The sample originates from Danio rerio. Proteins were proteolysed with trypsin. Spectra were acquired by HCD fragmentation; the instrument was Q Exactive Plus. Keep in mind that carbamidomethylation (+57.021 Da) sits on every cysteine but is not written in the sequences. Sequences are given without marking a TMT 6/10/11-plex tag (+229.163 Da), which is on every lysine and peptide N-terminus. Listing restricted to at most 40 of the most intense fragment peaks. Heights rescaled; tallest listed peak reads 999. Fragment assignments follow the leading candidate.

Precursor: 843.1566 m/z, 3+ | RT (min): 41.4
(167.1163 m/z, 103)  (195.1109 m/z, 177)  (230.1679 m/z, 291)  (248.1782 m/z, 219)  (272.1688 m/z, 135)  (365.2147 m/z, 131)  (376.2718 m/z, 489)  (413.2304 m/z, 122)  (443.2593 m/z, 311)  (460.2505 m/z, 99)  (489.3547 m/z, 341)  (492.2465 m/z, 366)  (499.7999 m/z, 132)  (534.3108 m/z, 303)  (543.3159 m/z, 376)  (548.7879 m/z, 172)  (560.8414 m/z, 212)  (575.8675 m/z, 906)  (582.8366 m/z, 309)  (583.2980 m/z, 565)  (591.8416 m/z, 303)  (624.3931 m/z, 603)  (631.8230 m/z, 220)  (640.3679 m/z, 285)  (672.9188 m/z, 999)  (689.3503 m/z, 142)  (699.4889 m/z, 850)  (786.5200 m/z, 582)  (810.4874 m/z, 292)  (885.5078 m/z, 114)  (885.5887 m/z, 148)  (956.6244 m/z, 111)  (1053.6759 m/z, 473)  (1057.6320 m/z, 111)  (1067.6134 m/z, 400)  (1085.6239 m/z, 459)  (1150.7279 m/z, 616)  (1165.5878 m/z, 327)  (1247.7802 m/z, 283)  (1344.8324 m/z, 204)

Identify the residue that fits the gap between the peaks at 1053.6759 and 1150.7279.
The residue matching the gap of 97.0520 is proline (P), residue mass 97.0528.

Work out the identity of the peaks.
{"376.2718": "y1", "489.3547": "y2", "699.4889": "y4", "786.5200": "y5", "885.5887": "y6", "956.6244": "y7", "1053.6759": "y8", "1150.7279": "y9", "575.8675": "y9^2", "1247.7802": "y10", "624.3931": "y10^2", "1344.8324": "y11", "672.9188": "y11^2", "492.2465": "b5^2", "548.7879": "b6^2", "689.3503": "b9^2", "413.2304": "b3-98", "885.5078": "b5-98", "443.2593": "b5-98^2", "499.7999": "b6-98^2", "1085.6239": "b7-98", "1165.5878": "b7-18", "543.3159": "b7-98^2", "583.2980": "b7-18^2", "591.8416": "b8-98^2", "631.8230": "b8-18^2", "640.3679": "b9-98^2", "810.4874": "prec-98^3", "167.1163": "internal PP-28", "195.1109": "internal PP", "365.2147": "internal PPAV", "460.2505": "internal PPPPA", "230.1679": "cleaved tag"}

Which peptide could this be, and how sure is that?
GGS(ph)KDLSPPPPAVSPIIK (0.99)

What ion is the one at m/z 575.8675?
m/z 575.8675 is identified as y9^2, representing the last 9 residues (PPAVSPIIK), charge 2+.